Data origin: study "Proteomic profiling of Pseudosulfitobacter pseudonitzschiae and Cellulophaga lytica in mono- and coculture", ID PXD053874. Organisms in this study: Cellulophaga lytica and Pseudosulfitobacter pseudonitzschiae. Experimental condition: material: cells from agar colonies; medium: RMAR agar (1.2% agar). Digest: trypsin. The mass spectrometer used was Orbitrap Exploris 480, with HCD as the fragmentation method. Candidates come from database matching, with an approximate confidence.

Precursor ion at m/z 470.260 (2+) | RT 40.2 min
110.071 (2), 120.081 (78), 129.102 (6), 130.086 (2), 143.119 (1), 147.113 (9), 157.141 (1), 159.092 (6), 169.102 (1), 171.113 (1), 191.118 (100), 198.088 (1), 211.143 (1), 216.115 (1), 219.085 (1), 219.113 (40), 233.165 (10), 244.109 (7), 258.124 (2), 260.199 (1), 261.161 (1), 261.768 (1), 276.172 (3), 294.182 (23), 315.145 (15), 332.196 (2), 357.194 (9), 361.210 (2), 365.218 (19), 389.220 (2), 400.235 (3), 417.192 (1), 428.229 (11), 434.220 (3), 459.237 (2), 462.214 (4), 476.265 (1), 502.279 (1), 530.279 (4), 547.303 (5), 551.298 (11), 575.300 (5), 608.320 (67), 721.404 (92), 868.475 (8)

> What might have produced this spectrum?
AFLGWAFK (confidence 99%)

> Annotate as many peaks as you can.
immonium F 120.081, y1-H2O 129.102, y1-NH3 130.086, internal LG-CO 143.119, y1 147.113, immonium W 159.092, internal LG 171.113, a2 191.118, internal GW-CO 216.115, b2 219.113, internal FL-CO 233.165, internal GW 244.109, internal WA 258.124, internal FL 261.161, y2-H2O 276.172, y2 294.182, internal GWA 315.145, b3 332.196, internal LGW 357.194, y6²⁺ 361.210, y3 365.218, b4 389.220, internal LGWA 428.229, internal GWAF 462.214, a5 547.303, y4 551.298, b5 575.300, y5 608.320, y6 721.404, y7 868.475

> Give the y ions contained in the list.
y1, y2, y3, y4, y5, y6 and y7.